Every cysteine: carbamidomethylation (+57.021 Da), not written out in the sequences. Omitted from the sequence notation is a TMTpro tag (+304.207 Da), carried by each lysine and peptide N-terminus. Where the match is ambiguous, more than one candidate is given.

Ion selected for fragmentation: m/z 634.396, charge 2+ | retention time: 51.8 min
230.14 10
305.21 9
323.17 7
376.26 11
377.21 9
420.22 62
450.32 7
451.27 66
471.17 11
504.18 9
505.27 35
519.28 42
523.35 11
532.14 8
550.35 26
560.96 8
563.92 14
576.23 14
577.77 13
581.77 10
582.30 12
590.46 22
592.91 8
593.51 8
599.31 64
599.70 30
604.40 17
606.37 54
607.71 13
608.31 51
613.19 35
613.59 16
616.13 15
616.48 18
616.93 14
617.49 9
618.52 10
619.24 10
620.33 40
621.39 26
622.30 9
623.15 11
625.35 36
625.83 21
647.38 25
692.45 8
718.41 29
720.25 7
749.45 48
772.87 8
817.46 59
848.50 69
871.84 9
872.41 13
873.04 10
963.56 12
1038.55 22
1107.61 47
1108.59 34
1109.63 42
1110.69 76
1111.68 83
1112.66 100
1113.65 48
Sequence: DVGAAVK
P(correct): 99%
PTMs: only the fixed ones
Molecular formula: C44[13C]14H100N10[15N]4O16
Theoretical neutral mass: 1266.7793 Da
Explained intensity: 32%
Cleavages seen: 6 of 6
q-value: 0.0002
Source protein: Sporulation associated protein (KY5_3856, A0A291QBM6)
Residues: 101-107
Observed mass: 1266.777 Da
Stretches of unproven order: none
Interpreted peaks:
848.50  y6
451.27  y1
420.22  b1
817.46  b6
749.45  y5
519.28  b2
625.35  prec-H2O++
718.41  b5
550.35  y2
621.39  y3
647.38  b4
604.40  y3-NH3
576.23  b3
622.30  y3 M+1
692.45  y4

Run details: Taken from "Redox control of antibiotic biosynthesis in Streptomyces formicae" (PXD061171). The material is from Streptomyces formicae. Biomass from SFM agar (5 days, cellophane) lysed in SDS, chloroform/methanol precipitation, trypsin digestion in SDC, TMT16plex labelling, pooled, high-pH reversed-phase fractionation, LC-MS/MS on Orbitrap Eclipse. Recorded for this sample: material: whole-cell biomass; medium: SFM agar; time: 5 days growth. Digested with trypsin. Setup: Orbitrap Eclipse, CID. Low-resolution MS/MS; allow 0.5 m/z on fragment masses.